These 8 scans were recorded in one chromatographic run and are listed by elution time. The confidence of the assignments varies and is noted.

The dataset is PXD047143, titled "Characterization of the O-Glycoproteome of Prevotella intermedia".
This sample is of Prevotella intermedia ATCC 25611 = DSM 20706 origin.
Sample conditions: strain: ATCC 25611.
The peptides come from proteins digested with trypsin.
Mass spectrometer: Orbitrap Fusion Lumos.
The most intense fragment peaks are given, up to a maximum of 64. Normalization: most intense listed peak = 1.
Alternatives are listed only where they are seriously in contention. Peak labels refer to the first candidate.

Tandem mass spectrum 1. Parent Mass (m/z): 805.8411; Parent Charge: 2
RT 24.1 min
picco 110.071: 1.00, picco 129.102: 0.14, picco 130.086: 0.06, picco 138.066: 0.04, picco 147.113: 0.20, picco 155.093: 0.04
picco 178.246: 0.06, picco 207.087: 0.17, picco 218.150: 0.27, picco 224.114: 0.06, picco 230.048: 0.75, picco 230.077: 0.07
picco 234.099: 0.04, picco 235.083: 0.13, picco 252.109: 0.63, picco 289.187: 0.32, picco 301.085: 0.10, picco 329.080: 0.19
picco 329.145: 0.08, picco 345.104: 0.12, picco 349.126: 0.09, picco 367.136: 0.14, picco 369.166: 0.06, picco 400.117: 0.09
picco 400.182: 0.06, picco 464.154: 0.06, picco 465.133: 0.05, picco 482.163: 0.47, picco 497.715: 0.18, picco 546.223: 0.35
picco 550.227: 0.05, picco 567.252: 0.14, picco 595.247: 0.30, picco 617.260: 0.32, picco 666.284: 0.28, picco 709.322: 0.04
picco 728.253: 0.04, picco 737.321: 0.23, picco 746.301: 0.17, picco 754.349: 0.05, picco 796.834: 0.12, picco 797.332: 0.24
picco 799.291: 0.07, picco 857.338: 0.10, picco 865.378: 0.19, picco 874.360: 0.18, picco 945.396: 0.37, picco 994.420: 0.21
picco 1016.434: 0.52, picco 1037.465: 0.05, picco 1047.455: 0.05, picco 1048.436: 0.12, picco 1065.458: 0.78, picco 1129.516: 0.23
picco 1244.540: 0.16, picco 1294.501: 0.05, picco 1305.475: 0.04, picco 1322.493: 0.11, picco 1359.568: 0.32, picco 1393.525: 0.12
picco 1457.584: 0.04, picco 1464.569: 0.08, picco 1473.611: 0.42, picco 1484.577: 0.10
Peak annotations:
mz,ion
110.071,H immonium
252.109,b2
1473.611,y13
1359.568,y12
289.187,y3
218.150,y2
797.332,precursor-NH3++
737.321,y13++
147.113,y1
1244.540,y11
367.136,b3
129.102,y1-H2O
235.083,b2-NH3
1393.525,b12
796.834,precursor-H2O++
1322.493,b11
349.126,b3-H2O
1464.569,b13
329.145,int. AQE
130.086,y1-NH3
224.114,a2
400.182,int. AAQE
1294.501,a11
234.099,b2-H2O
1305.475,b11-NH3
Proposed peptides:
1. HNDEIAAQEAY(+79.97)AAK (confidence 40%)

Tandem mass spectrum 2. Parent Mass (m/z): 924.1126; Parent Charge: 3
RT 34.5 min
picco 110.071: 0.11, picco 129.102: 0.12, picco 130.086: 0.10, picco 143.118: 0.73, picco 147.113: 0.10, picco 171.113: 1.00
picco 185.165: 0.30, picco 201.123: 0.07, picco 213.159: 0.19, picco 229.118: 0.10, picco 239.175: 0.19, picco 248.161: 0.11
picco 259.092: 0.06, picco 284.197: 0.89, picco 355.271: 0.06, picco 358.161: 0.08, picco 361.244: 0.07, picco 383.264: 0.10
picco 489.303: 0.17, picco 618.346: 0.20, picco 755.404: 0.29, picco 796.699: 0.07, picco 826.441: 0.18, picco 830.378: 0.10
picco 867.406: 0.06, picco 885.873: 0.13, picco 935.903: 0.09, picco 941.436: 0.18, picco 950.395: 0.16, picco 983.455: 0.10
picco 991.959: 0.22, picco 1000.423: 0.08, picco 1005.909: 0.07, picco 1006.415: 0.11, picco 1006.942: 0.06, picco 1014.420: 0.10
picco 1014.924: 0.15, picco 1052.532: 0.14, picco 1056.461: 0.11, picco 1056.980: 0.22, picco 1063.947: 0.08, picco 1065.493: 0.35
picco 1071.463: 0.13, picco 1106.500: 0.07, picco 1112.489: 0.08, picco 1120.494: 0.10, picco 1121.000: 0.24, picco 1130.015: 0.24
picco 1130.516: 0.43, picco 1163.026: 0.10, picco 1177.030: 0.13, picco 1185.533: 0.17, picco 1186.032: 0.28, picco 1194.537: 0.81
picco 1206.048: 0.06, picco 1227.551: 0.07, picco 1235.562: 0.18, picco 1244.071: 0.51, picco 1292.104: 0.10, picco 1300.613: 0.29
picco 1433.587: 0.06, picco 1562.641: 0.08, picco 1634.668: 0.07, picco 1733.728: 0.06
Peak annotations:
mz,ion
171.113,b2
284.197,b3
1194.537,y20++
143.118,a2
1244.071,y21++
1130.516,y19++ 13C
1065.493,y18++
185.165,int. VL-CO
1300.613,y22++
1186.032,y20-NH3++
1121.000,y19-H2O++
1130.015,y19++
991.959,y17++
1056.980,y18-NH3++
213.159,int. VL
1235.562,y21-NH3++
941.436,y16++
1185.533,y20-H2O++
129.102,y1-H2O
110.071,H immonium
130.086,y1-NH3
983.455,y17-NH3++
147.113,y1
1292.104,y22-NH3++
383.264,b4
229.118,int. VE
201.123,y2-NH3
867.406,y22+++
Proposed peptides:
1. AVLVEEFTGQLC(+57.02)INC(+57.02)PE(+14.02)AHEQLAK (confidence 20%)
2. AVLVEEFTGQLC(+57.02)INC(+57.02)PEAHE(+14.02)QLAK (confidence 20%)
Same sequence; the site is what is uncertain.

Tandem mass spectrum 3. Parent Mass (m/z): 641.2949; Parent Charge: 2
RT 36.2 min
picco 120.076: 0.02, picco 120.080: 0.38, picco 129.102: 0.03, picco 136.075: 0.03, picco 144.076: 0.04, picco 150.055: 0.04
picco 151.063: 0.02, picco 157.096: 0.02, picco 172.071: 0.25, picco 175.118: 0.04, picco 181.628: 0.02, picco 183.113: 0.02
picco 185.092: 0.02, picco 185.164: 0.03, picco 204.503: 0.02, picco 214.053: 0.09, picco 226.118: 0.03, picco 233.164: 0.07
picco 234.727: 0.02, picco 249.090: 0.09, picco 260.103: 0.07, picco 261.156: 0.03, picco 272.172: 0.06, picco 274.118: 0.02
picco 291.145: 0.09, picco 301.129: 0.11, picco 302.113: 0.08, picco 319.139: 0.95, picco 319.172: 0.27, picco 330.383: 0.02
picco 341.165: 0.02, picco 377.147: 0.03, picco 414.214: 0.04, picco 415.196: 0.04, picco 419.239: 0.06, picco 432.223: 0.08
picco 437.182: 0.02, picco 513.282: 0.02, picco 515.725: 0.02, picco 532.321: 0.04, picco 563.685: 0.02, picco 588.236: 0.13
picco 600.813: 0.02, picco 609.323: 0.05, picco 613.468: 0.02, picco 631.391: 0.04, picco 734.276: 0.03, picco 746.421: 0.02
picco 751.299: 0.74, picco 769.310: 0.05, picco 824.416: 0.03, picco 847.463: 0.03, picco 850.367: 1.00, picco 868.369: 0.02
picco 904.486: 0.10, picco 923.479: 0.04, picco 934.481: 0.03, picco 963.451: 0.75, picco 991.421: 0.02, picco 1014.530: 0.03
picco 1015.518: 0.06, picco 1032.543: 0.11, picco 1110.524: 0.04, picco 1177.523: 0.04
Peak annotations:
mz,ion
850.367,y8
319.139,b3
963.451,y9
751.299,y7
120.080,F immonium
319.172,y3
172.071,b2
588.236,y6
301.129,b3-H2O
291.145,a3
432.223,b4
302.113,b3-NH3
1110.524,y10
175.118,y1
415.196,b4-NH3
414.214,b4-H2O
144.076,a2
734.276,y7-NH3
136.075,Y immonium
513.282,b5-H2O
Proposed peptides:
1. NGFIVYN(-17.03)GDGSR (confidence 70%)

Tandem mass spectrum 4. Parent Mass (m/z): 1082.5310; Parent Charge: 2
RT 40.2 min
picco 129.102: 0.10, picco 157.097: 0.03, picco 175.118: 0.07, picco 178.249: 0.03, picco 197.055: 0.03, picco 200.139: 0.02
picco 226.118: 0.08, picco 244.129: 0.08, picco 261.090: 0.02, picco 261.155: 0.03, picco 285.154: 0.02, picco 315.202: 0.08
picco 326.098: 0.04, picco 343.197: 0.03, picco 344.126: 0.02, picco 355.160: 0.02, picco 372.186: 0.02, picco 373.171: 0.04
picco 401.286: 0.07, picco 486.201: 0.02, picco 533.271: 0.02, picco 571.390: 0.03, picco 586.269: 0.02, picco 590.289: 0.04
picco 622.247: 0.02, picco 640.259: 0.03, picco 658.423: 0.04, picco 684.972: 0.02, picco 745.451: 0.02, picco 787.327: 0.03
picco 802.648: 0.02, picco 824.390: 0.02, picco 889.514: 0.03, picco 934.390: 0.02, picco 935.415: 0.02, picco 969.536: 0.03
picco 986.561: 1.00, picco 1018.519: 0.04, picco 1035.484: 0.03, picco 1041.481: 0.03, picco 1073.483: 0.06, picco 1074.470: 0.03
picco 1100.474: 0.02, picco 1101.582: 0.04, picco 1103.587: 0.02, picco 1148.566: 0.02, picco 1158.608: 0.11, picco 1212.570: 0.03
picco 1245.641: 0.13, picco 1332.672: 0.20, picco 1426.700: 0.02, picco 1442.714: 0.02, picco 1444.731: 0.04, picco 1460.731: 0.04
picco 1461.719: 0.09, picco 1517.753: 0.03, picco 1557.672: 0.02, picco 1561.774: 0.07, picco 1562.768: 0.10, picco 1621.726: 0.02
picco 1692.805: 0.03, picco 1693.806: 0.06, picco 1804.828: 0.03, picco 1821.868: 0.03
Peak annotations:
mz,ion
986.561,y10
1332.672,y14
1245.641,y13
1158.608,y12
129.102,int. GV-CO
1562.768,y16
1461.719,y15
244.129,b3
226.118,b3-H2O
315.202,a4
401.286,y3
175.118,y1
1693.806,y17
658.423,y6
1101.582,y11
889.514,y9
1821.868,y18
343.197,b4
571.390,y5
969.536,y10-NH3
157.097,int. GV
1804.828,y18-NH3
285.154,int. GVQ
745.451,y7
372.186,int. SGVQ
Proposed peptides:
1. VSGVQMTQ(+0.98)SSGDPGSSSGILIR (confidence 50%)
2. VSGVQ(+0.98)MTQSSGDPGSSSGILIR (confidence 35%)
Same sequence; the site is what is uncertain.

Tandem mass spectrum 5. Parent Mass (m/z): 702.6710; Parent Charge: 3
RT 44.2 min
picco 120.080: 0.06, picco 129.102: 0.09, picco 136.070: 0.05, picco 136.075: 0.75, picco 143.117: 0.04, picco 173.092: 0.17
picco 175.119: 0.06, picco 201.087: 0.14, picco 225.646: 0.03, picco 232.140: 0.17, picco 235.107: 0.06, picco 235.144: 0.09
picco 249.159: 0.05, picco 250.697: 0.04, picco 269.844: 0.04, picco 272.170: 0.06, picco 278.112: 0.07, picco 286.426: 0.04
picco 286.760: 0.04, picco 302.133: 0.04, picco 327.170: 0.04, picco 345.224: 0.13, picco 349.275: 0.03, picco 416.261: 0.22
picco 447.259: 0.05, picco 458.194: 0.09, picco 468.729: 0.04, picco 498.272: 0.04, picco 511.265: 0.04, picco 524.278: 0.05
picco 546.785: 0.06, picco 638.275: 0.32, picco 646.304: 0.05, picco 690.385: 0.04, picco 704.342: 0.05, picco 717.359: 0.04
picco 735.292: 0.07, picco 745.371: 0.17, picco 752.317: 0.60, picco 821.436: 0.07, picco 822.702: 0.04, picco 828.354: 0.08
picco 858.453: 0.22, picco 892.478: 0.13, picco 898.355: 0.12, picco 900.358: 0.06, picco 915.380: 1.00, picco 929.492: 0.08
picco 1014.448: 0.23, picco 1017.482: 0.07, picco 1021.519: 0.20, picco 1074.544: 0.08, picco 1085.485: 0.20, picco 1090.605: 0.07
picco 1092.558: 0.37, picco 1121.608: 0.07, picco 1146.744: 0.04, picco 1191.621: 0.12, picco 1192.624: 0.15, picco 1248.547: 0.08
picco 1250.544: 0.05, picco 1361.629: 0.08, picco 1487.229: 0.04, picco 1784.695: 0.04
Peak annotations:
mz,ion
915.380,y7
136.075,Y immonium
752.317,y6
1092.558,b10
638.275,y5
1014.448,y8
416.261,y4
858.453,b8
1021.519,b9
1085.485,y9
173.092,a2
745.371,b7
232.140,y2
1192.624,b11 13C
201.087,b2
345.224,y3
1191.621,b11
898.355,y7-NH3
458.194,y7++
1361.629,y11
1248.547,y10
1074.544,b10-H2O
278.112,int. YN
735.292,y6-NH3
175.119,y1
546.785,b10++
235.107,int. YA
646.304,b6
447.259,int. VLYA
302.133,b3
511.265,b9++
Proposed peptides:
1. AETTDKVLYAVYNC(+119.00)ALGR (confidence 90%)
Formula: C90H144N24O30S2
Calculated monoisotopic mass: 2104.9922 Da
Mass error: -0.5 ppm
Explained intensity: 78%

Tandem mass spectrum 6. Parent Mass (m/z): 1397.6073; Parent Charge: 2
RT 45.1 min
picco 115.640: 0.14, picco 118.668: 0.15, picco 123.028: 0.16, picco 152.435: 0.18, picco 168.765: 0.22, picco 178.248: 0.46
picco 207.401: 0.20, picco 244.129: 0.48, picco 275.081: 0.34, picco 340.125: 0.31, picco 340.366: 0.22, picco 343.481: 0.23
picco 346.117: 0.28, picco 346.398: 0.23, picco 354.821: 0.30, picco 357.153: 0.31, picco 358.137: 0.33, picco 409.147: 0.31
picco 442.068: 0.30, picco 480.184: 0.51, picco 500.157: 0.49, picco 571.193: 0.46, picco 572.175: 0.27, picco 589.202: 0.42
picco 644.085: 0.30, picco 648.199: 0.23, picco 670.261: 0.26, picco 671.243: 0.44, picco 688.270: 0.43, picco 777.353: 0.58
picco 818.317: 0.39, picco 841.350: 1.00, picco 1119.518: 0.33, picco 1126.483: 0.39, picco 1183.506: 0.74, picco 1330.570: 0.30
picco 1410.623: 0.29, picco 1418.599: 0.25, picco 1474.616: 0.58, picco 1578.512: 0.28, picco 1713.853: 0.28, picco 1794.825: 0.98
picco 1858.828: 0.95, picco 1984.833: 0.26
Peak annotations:
mz,ion
841.350,y7
1794.825,y18-CH4SO
1858.828,y18
1183.506,y11
1474.616,y14
777.353,y7-CH4SO
500.157,b4-H2O
244.129,y2
571.193,b5-H2O
671.243,b6-NH3
688.270,b6
589.202,b5
1126.483,y10
818.317,b7-NH3
275.081,int. NC(+57.02)
358.137,b3
340.125,b3-H2O
1330.570,y12
1410.623,y14-CH4SO
346.117,int. NC(+57.02)A
572.175,b5-NH3
670.261,b6-H2O
Proposed peptides:
1. ENNC(+57.02)AVFTPSSIGSFGPSTPHDM(+15.99)TPQ (confidence 80%)
2. ENNC(+57.02)AVFTPSSIGSFGPSTPH(+15.99)DMTPQ (confidence 5%)
Same sequence; the site is what is uncertain.

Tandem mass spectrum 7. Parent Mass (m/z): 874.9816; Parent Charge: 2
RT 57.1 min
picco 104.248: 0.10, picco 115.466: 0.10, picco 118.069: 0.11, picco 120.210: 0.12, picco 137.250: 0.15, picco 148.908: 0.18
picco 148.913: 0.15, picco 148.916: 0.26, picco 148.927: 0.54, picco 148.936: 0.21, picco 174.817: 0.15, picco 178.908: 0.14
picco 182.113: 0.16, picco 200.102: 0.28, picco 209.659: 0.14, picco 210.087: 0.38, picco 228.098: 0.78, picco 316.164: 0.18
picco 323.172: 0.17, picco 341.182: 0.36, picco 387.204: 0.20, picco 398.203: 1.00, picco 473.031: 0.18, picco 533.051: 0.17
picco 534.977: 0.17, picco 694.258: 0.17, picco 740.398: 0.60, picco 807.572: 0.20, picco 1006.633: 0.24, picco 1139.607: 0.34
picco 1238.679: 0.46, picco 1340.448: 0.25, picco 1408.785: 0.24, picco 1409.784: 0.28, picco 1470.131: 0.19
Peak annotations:
mz,ion
398.203,b4
228.098,b2
740.398,y6
1238.679,y11
210.087,b2-H2O
341.182,b3
1139.607,y10
200.102,a2
1409.784,y13 13C
1408.785,y13
323.172,b3-H2O
Proposed peptides:
1. (+26.02)-NSIGIVTALNPYIGYK (confidence 40%)

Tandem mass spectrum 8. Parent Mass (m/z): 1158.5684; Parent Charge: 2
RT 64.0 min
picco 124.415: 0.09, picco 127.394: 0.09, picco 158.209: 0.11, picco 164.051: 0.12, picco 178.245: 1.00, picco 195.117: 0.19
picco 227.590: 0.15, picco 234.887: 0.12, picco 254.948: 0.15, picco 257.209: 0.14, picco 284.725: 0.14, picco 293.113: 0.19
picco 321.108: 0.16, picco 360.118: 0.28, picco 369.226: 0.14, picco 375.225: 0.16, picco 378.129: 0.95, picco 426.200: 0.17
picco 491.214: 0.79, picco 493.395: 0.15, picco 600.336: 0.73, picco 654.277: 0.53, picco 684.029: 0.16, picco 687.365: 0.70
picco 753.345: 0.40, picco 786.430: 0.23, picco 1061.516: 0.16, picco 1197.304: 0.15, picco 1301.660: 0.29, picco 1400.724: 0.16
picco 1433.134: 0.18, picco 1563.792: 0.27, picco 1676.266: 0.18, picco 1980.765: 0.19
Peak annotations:
mz,ion
378.129,b3
491.214,b4
600.336,y5
687.365,y6
654.277,b5
753.345,b6
1301.660,y12
360.118,b3-H2O
1563.792,y14
786.430,y7
293.113,a2
426.200,int. YVY
1400.724,y13
375.225,y3
321.108,b2
Proposed peptides:
1. (+42.01)-DYGLYVYVTEDGLVSPQIDK (confidence 45%)
2. (+42.01)-DYGLYVYVTEDGIVSPQIDK (confidence 45%)
These differ only by I and L, which have the same mass.